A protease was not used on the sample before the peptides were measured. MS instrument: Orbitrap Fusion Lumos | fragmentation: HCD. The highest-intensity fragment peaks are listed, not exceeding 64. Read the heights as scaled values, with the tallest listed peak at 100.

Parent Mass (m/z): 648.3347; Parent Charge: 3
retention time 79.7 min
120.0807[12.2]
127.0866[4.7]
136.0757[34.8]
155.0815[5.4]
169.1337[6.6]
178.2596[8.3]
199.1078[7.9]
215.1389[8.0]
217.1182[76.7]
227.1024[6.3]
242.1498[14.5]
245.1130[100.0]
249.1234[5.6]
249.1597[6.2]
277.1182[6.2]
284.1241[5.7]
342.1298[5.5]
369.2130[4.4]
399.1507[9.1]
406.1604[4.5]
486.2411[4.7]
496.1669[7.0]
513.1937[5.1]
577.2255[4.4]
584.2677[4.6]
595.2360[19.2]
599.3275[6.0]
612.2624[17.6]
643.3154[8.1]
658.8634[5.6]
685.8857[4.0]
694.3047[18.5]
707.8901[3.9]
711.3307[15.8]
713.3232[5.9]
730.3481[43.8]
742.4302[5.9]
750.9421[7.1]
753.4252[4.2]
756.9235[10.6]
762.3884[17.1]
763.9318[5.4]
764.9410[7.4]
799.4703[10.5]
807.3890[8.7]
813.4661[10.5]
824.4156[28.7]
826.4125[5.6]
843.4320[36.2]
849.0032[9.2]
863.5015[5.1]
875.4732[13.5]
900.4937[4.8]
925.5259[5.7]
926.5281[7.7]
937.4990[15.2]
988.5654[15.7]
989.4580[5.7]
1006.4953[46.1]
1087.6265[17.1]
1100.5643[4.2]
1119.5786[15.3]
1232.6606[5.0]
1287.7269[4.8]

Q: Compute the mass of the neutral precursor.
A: 1941.982 Da, from (m/z − 1.00728) × 3.

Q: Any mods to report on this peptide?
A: No.

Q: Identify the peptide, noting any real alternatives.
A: GPEDNVVIIYLSRAGNPE, 99%

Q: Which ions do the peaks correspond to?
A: 245.1130 [y2]; 1006.4953 [y9]; 730.3481 [y7]; 843.4320 [y8]; 136.0757 [imm Y]; 824.4156 [b8]; 595.2360 [b6-NH3]; 694.3047 [b7-NH3]; 612.2624 [b6]; 711.3307 [b7]; 1119.5786 [y10]; 937.4990 [b9]; 399.1507 [b4]; 807.3890 [b8-NH3]; 643.3154 [y6]; 496.1669 [b5-NH3]; 227.1024 [y2-H2O]; 713.3232 [y7-NH3]; 284.1241 [b3]; 826.4125 [y8-NH3]; 342.1298 [y3-NH3]; 155.0815 [b2]; 513.1937 [b5]; 1232.6606 [y11]; 127.0866 [a2]; 584.2677 [a6]; 1100.5643 [b10]

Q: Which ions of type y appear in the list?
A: y2, y6, y7, y8, y9, y10 and y11.

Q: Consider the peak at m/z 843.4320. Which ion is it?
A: The identity of the m/z 843.4320 peak is y8: the last 8 residues (LSRAGNPE), charge 1+.

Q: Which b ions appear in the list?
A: b2, b3, b4, b5, b6, b7, b8, b9 and b10.